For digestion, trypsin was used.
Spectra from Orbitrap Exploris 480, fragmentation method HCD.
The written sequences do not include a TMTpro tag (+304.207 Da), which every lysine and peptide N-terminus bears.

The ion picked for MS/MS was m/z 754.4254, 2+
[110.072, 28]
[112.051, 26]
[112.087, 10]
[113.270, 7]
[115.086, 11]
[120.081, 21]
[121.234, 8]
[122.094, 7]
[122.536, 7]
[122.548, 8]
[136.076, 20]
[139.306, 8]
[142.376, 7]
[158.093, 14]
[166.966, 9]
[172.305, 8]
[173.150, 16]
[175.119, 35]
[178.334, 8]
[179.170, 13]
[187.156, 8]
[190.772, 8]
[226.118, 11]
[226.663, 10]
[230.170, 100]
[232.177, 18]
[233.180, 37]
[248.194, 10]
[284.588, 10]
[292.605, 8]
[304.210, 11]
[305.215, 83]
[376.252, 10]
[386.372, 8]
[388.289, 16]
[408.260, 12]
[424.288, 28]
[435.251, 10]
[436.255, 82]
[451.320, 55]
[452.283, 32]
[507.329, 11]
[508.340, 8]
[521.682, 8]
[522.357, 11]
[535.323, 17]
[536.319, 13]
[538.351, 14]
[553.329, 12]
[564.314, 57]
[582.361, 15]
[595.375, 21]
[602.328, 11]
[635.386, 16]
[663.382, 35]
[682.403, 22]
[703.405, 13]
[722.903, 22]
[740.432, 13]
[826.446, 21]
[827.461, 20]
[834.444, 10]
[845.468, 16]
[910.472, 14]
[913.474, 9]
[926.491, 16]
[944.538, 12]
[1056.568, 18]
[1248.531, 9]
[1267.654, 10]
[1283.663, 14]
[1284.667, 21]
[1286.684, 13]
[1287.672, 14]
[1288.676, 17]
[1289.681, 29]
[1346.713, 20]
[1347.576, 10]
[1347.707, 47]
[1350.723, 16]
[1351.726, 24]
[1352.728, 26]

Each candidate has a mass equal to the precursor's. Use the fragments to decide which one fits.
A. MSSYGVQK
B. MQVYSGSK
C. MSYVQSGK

Option B. Count of matched b and y ions: 2 for A, 11 for B and 5 for C.

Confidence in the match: 99%
Marked peaks: y1 (451.32), y2 (538.35), y3 (595.38), y4 (682.40), y5 (845.47), y6 (944.54), b1 (436.26), b2 (564.31), b3 (663.38), b4 (826.45), b5 (913.47), y5-H2O (827.46), a1 (408.26), a2 (536.32), a3 (635.39), imm Y (136.08), tag ion (305.22)